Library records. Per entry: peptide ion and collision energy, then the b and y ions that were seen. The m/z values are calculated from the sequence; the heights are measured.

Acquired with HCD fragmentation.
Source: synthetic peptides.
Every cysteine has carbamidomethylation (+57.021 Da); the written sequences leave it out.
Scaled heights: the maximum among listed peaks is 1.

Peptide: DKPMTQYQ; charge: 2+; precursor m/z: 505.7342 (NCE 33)
147.076 -> I=1.00 (y1)
244.129 -> I=0.16 (b2)
310.140 -> I=0.46 (y2)
341.182 -> I=0.01 (b3)
351.168 -> I=0.02 (b6^2)
438.198 -> I=0.03 (y3)
472.222 -> I=0.05 (b4)
539.246 -> I=0.04 (y4)
573.270 -> I=0.04 (b5)
701.329 -> I=0.13 (b6)
767.339 -> I=0.12 (y6)
864.392 -> I=0.05 (b7)

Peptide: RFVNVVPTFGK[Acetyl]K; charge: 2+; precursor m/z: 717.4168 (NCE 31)
147.113 -> I=0.19 (y1)
304.177 -> I=0.01 (b2)
317.218 -> I=0.21 (y2)
358.216 -> I=0.02 (b6^2)
374.240 -> I=0.25 (y3)
403.245 -> I=0.01 (b3)
517.288 -> I=0.04 (b4)
521.308 -> I=0.17 (y4)
616.357 -> I=0.19 (b5)
622.356 -> I=0.06 (y5)
715.425 -> I=1.00 (b6)
719.409 -> I=0.82 (y6)
812.478 -> I=0.01 (b7)
818.477 -> I=0.10 (y7)
913.525 -> I=0.15 (b8)
1031.588 -> I=0.01 (y9)
1060.594 -> I=0.15 (b9)
1117.615 -> I=0.23 (b10)
1130.657 -> I=0.01 (y10)
1277.725 -> I=0.02 (y11)
1287.721 -> I=0.22 (b11)

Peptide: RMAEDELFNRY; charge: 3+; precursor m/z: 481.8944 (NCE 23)
182.081 -> I=0.07 (y1)
288.149 -> I=0.02 (b2)
300.150 -> I=0.16 (y4^2)
338.182 -> I=0.02 (y2)
356.692 -> I=0.09 (y5^2)
359.186 -> I=0.05 (b3)
366.653 -> I=0.05 (b6^2)
423.195 -> I=0.02 (b7^2)
452.225 -> I=0.35 (y3)
488.229 -> I=0.10 (b4)
599.294 -> I=1.00 (y4)
603.255 -> I=0.23 (b5)
631.801 -> I=0.06 (b10^2)
712.378 -> I=0.20 (y5)
732.298 -> I=0.97 (b6)
841.420 -> I=0.02 (y6)
845.382 -> I=0.24 (b7)

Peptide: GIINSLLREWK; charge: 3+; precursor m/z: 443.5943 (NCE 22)
171.113 -> I=0.07 (b2)
333.192 -> I=0.03 (y2)
466.272 -> I=0.04 (y7^2)
523.293 -> I=0.23 (y8^2)
579.835 -> I=1.00 (y9^2)
931.536 -> I=0.01 (y7)

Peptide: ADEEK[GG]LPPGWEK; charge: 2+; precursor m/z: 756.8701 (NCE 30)
147.113 -> I=0.02 (y1)
187.071 -> I=0.04 (b2)
276.155 -> I=0.03 (y2)
316.114 -> I=0.04 (b3)
445.157 -> I=0.03 (b4)
519.256 -> I=0.03 (y4)
534.795 -> I=0.01 (y8^2)
616.309 -> I=0.12 (y5)
663.838 -> I=0.01 (y10^2)
687.294 -> I=0.09 (b5)
713.362 -> I=1.00 (y6)
800.378 -> I=0.19 (b6)
826.446 -> I=0.16 (y7)
897.431 -> I=0.03 (b7)
1068.584 -> I=0.05 (y8)
1197.626 -> I=0.02 (y9)
1237.585 -> I=0.01 (b10)

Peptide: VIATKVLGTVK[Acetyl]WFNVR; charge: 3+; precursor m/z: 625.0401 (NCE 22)
175.119 -> I=0.03 (y1)
213.160 -> I=0.25 (b2)
284.197 -> I=0.04 (b3)
361.193 -> I=0.10 (y5^2)
388.230 -> I=0.03 (y3)
446.245 -> I=0.15 (y6^2)
495.780 -> I=0.10 (y7^2)
513.340 -> I=0.04 (b5)
535.299 -> I=0.24 (y4)
576.871 -> I=0.16 (b11^2)
721.378 -> I=0.52 (y5)
725.492 -> I=0.09 (b7)
795.462 -> I=0.04 (y13^2)
830.980 -> I=1.00 (y14^2)
883.561 -> I=0.05 (b9)
887.522 -> I=0.09 (y15^2)
891.484 -> I=0.25 (y6)
1152.735 -> I=0.06 (b11)